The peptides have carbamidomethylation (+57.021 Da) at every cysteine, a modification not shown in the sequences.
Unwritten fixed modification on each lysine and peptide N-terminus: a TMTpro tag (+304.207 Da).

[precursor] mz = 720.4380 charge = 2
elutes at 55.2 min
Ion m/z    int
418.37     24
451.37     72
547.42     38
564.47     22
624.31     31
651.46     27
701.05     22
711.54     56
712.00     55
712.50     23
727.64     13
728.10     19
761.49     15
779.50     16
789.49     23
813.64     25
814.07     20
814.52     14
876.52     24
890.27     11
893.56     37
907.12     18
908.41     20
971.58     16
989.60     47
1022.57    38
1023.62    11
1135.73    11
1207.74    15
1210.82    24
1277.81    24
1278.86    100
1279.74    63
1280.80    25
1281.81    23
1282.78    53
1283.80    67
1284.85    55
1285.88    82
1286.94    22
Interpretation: LENQSLK [confident]
Monoisotopic mass: 1438.8641 Da; Precursor mass error: -1.8 ppm; Matched intensity: 36%; Cleavages seen: 6 of 6; Observed mass: 1438.861 Da; Order not shown by the fragments: none
Interpreted peaks: b1 = 418.37, y1 = 451.37, b2 = 547.42, y2 = 564.47, y3 = 651.46, prec-H2O²⁺ = 711.54, y4-H2O or a4 = 761.49, y4 = 779.50, b4 = 789.49, b5 = 876.52, y5 = 893.56, b6-H2O = 971.58, b6 = 989.60, y6 = 1022.57, y6 M+1 = 1023.62

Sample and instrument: The sample was obtained from Macaca mulatta. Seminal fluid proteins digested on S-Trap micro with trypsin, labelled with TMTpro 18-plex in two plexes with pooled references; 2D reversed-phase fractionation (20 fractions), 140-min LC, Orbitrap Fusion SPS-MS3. Recorded for this sample: run type: fraction series; material: seminal fluid; mixed conditions: pre-THC, moderate THC, heavy THC and post-discontinuation samples plus pooled reference. enzyme=trypsin. Instrument used: Orbitrap Fusion. Fragment masses are of low resolution, good to about 0.5 m/z.